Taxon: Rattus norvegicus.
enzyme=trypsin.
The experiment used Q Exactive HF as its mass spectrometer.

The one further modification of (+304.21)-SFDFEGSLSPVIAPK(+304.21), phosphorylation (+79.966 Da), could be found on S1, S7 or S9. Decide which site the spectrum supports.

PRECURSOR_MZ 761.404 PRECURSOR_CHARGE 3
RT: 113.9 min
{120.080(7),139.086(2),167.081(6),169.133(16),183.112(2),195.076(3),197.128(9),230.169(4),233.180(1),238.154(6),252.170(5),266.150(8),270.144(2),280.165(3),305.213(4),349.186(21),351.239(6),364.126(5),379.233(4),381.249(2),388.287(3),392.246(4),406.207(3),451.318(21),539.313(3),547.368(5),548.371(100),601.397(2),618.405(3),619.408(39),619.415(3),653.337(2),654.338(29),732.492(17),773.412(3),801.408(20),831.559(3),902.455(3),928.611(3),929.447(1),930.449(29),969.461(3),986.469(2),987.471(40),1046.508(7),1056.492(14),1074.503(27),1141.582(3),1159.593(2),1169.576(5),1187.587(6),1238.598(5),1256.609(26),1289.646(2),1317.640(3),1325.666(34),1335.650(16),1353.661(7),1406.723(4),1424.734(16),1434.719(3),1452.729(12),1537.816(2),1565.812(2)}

Supporting ion data: b7 at 1074.503 and b8 at 1187.587. Fit: S9, not S7. Ion evidence (b3 at 654.338, b5 at 930.449 and b6 at 987.471) fits S9, not S1. The site turns out to be S9: (+304.21)-SFDFEGSLS(+79.97)PVIAPK(+304.21).

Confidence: 0.99
Interpreted peaks:
- 120.08: immonium F
- 169.13: internal PV-CO
- 197.13: internal PV
- 305.21: tag ion
- 364.13: internal S(+79.97)PV
- 381.25: internal PVIA
- 392.25: b1
- 451.32: y1
- 539.31: b2
- 548.37: y2
- 601.40: y3-H2O
- 619.41: y3
- 654.34: b3
- 732.49: y4
- 773.41: a4
- 801.41: b4
- 831.56: y5
- 902.46: a5
- 928.61: y6
- 930.45: b5
- 969.46: b6-H2O
- 987.47: b6
- 1046.51: a7
- 1056.49: b7-H2O
- 1074.50: b7
- 1159.59: a8
- 1169.58: b8-H2O
- 1187.59: b8
- 1256.61: b9-H3PO4
- 1353.66: b10-H3PO4
- 1452.73: b11-H3PO4
- 1565.81: b12-H3PO4